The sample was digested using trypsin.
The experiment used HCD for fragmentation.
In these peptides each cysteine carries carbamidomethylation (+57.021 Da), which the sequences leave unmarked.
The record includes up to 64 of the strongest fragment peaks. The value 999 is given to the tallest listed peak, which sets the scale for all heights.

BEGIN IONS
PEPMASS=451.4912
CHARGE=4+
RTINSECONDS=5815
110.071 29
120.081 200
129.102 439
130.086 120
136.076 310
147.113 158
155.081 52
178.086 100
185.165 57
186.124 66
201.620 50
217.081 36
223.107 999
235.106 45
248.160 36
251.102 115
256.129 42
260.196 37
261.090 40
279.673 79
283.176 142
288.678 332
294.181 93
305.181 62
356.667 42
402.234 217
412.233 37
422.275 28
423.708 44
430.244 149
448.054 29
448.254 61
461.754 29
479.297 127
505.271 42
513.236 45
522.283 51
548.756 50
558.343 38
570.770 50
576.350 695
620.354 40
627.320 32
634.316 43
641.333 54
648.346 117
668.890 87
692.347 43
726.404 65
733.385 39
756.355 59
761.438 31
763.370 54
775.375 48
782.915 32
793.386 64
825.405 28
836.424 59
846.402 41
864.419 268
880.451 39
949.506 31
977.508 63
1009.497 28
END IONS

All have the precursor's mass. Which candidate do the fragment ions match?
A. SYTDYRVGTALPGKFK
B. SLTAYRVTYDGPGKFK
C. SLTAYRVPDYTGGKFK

A, namely SYTDYRVGTALPGKFK.

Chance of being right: 0.99
Peak annotations:
F immonium 120.081
y1-H2O 129.102
y1-NH3 130.086
Y immonium 136.076
y1 147.113
internal-PG 155.081
internal-GK 186.124
internal-TD 217.081
a2 223.107
b2 251.102
internal-PGK 283.176
y5²⁺ 288.678
y2 294.181
y3 422.275
internal-PGKF 430.244
y4 479.297
b9-H2O²⁺ 513.236
b10-H2O²⁺ 548.756
y5 576.350
y12²⁺ 668.890
y13²⁺ 726.404